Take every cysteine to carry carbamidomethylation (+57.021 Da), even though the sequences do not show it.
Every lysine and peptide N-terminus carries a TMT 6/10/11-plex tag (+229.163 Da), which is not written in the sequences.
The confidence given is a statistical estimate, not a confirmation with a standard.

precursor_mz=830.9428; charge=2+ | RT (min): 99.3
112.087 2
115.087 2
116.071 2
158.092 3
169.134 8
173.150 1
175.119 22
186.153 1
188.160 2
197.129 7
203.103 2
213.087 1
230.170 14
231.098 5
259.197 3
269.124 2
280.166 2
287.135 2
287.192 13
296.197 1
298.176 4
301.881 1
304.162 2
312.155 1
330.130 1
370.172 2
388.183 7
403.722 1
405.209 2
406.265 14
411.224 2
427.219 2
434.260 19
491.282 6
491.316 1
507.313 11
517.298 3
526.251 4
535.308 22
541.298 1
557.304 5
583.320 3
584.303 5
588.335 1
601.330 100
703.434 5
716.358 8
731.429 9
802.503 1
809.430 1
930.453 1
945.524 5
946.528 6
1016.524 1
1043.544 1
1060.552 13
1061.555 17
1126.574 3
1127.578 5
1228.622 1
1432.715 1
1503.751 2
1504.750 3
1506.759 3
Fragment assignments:
* 175.119 = y(1) +R
* 304.162 = y(2) +E
* 405.209 = y(3) +T
* 601.330 = y(5) +PV
* 716.358 = y(6) +D
* 930.453 = y(8) +VD
* 1126.574 = y(10) +PV
* 287.192 = b(1) +G
* 434.260 = b(2) +F
* 535.308 = b(3) +T
* 731.429 = b(5) +PV
* 945.524 = b(7) +VD
* 1060.552 = b(8) +D
* 158.092 = y(1)-NH3
* 287.135 = y(2)-NH3
* 388.183 = y(3)-NH3
* 583.320 = y(5)-H2O
* 584.303 = y(5)-NH3
* 517.298 = b(3)-H2O
* 259.197 = a(1)
* 406.265 = a(2)
* 507.313 = a(3)
* 703.434 = a(5)
* 169.134 = int(PV-CO)
* 197.129 = int(PV)
* 203.103 = int(TE-CO)
* 213.087 = int(DP)
* 231.098 = int(TE)
* 280.166 = int(TPV-H2O)
* 296.197 = int(PVV)
* 298.176 = int(TPV)
* 312.155 = int(DPV)
* 330.130 = int(VDD)
* 411.224 = int(PVVD)
* 427.219 = int(PVTE)
* 526.251 = int(PVVDD)
* 112.087 = imm(R-NH3)
* 230.170 = tag ion
* 946.528 = b(7) isotope
* 1061.555 = b(8) isotope
Top candidate: GFTPVVDDPVTER (confidence 99%)
Modifications: only the fixed ones
Formula: C71[13C]4H118N17[15N]O24
Theoretical neutral mass: 1659.8671 Da
Precursor error: +2.4 ppm
Bonds covered: 9 of 12
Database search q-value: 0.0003
Protein's organism: Mus musculus
Neutral mass: 1659.871 Da
Order taken from the database: P4-V5, V6-D7, P9-V10

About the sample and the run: The analysed material came from Mus musculus. Experimental condition: material: heart; mixed conditions: sexes and strains or genotypes in one TMT set; fraction: 3. Enzyme used for proteolysis: trypsin. MS instrument: Q Exactive HF | fragmentation: HCD.